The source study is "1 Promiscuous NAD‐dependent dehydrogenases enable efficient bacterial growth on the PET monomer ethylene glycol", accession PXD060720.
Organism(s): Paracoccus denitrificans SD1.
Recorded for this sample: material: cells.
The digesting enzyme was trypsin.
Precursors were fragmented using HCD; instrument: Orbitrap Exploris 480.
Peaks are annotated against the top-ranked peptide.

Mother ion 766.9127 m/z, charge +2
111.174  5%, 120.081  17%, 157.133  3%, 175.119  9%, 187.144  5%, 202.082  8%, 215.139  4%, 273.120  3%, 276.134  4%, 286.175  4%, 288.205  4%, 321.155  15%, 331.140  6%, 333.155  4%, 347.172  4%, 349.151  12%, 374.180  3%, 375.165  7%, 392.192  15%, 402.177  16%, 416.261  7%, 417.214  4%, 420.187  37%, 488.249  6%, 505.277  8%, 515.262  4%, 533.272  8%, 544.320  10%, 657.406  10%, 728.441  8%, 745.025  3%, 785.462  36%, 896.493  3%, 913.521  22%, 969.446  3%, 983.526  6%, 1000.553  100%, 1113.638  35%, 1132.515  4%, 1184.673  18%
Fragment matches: [(175.119, "y1 +R"), (288.205, "y2 +L"), (416.261, "y3 +Q"), (544.320, "y4 +Q"), (657.406, "y5 +L"), (728.441, "y6 +A"), (785.462, "y7 +G"), (913.521, "y8 +Q"), (1000.553, "y9 +S"), (1113.638, "y10 +I"), (1184.673, "y11 +A"), (202.082, "b3 +SGG"), (349.151, "b4 +F"), (420.187, "b5 +A"), (533.272, "b6 +I"), (896.493, "y8-17"), (983.526, "y9-17"), (331.140, "b4-18"), (402.177, "b5-18"), (515.262, "b6-18"), (321.155, "a4"), (392.192, "a5"), (505.277, "a6"), (273.120, "int(SQG)"), (276.134, "int(GFA)"), (333.155, "int(GGFA)"), (120.081, "F immonium")]
Candidate: SGGFAISQGALQQLR, 99%
Precursor error: +0.1 ppm | Share of listed intensity explained: 88% | Cleavages seen: 12 of 14 | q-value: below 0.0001 | Source protein: Threonine synthase (Pden_4315, A1BA35) | Organism: Paracoccus denitrificans